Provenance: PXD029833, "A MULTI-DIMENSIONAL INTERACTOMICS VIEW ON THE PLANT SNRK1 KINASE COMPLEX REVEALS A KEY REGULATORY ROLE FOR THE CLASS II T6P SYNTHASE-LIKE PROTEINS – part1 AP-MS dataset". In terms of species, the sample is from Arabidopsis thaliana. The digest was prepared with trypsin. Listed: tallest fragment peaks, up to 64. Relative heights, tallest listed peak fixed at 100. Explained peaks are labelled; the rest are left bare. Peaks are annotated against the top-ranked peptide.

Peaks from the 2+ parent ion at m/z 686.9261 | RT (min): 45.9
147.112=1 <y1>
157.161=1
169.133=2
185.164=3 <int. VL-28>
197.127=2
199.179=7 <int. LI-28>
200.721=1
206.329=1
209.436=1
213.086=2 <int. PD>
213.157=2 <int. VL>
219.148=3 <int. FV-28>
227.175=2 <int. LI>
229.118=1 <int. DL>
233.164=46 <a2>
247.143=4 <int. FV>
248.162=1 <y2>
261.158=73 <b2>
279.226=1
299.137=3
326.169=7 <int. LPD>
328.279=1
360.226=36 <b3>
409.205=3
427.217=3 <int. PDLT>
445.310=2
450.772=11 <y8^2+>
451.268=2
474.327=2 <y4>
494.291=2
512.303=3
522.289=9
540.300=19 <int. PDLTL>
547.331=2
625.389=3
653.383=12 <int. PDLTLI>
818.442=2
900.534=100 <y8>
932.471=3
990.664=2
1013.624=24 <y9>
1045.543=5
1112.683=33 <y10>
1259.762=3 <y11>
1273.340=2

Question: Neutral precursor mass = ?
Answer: 1371.838 Da, where the mass equals 2 times (m/z − 1.00728).

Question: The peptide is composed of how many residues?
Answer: 12 residues.

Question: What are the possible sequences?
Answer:
#1 IFVLPDLTLITK: 99%

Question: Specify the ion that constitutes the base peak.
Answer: The signal at m/z 900.534 corresponds to y8, namely the last 8 residues (PDLTLITK), charge 1+.

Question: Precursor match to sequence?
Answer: Taking 686.9261 as the calculated m/z, the error equals -0.1 ppm.

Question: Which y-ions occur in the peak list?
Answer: y1, y2, y4, y8, y9, y10 and y11.